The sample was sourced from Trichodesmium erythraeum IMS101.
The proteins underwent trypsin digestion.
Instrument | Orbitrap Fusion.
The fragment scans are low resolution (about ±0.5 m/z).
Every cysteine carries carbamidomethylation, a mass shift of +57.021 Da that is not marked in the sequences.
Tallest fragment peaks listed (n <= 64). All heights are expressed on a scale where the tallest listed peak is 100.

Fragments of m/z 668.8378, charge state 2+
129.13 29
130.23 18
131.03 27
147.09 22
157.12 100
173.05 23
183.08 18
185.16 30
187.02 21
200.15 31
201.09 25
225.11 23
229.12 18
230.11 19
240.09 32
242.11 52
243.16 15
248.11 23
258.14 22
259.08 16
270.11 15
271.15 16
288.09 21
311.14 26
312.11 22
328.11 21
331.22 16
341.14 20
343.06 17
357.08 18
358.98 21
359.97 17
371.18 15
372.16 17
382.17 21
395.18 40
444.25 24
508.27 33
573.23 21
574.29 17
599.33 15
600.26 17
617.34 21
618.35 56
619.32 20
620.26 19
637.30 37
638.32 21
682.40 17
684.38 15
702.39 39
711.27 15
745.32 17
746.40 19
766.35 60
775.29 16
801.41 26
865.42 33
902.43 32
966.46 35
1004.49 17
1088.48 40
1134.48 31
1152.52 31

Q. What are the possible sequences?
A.
- ALGETVEEIM(ox)TK [99%]

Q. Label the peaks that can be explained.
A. y1 (147.09) | y2 (248.11) | y3 (395.18) | y4 (508.27) | y5 (637.30) | y6 (766.35) | y7 (865.42) | y8 (966.46) | y10 (1152.52) | b2 (185.16) | b3 (242.11) | b4 (371.18) | y1-H2O (129.13) | y2-H2O (230.11) | b7-H2O (682.40) | a2 (157.12) | a5 (444.25) | a8 (801.41)

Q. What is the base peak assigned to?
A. Ion: a2. m/z: 157.12. Corresponds to the first 2 residues (AL), charge 1+, minus CO.

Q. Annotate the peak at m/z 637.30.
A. It is y5 at m/z 637.30: the last 5 residues (EIMTK), charge 1+.

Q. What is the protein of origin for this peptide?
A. Putative signal transduction protein with CBS domains (Tery_2240, Q112V5), residues 91 to 102.

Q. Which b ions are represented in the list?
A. b2, b3 and b4.